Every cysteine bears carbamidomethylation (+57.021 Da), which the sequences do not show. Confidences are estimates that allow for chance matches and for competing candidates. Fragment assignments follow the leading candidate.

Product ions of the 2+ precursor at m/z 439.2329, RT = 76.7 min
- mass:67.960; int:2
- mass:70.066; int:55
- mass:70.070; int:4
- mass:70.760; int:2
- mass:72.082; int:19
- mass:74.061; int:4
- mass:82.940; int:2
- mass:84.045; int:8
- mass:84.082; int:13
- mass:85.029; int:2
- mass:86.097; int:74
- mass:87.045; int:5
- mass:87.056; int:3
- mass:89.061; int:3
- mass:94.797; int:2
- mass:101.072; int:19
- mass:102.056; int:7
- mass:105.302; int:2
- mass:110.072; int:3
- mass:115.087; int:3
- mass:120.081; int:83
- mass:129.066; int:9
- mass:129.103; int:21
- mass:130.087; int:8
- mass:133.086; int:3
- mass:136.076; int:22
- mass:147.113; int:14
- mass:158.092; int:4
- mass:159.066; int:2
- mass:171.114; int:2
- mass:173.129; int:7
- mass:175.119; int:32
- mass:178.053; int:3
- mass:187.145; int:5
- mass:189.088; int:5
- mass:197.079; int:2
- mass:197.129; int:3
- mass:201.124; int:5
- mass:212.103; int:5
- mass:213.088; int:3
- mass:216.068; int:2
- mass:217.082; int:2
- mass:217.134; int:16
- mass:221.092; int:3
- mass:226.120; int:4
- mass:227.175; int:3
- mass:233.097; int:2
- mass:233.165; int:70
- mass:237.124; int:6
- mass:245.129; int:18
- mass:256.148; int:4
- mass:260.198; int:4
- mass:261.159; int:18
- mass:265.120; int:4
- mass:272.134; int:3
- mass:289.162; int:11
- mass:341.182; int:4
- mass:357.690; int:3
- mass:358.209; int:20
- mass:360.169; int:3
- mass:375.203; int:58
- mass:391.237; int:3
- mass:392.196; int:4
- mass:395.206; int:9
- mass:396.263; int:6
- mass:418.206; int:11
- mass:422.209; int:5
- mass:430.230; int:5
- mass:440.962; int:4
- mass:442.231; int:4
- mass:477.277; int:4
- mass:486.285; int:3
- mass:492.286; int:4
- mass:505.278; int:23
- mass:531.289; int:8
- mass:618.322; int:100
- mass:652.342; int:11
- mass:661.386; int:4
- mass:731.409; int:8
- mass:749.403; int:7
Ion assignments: 147.113 (y1+); 261.159 (y2+); 358.209 (y3+); 505.278 (y4+); 652.342 (y5+); 749.403 (y6+); 375.203 (y6++); 129.066 (b2+); 226.120 (b3+); 129.103 (y1-H2O+); 130.087 (y1-NH3+); 341.182 (y3-NH3+); 101.072 (a2+); 430.230 (parent-H2O++); 392.196 (int PFF); 70.066 (imm P); 84.082 (imm K-NH3); 87.056 (imm N); 120.081 (imm F)
Top hit: GAPFFPNK
Match probability: 99%
Other candidates: none in contention
Modified residues: none
Calculated mass: 876.4494 Da
Error: +2.1 ppm
Share of listed intensity explained: 40%
Observed mass: 876.451 Da
Residues the ladder does not order: G1-A2

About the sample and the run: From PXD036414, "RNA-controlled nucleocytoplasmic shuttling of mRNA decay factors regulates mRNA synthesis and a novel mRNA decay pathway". The specimen is from Saccharomyces cerevisiae. The study asks how nucleocytoplasmic shuttling of the yeast mRNA decay factor Xrn1, imported by the karyopherin Kap120 through two nuclear localization sequences, controls mRNA synthesis and decay. Proteomics runs profile the interactome of FLAG-tagged Xrn1 purified from yeast. Sample details: treatment: anti-FLAG pull-down (bait Xrn1-FLAG); extract: SDS-PAGE in-gel tryptic digest. Cleaved with trypsin. The mass spectrometer used was Q Exactive, with HCD as the fragmentation method.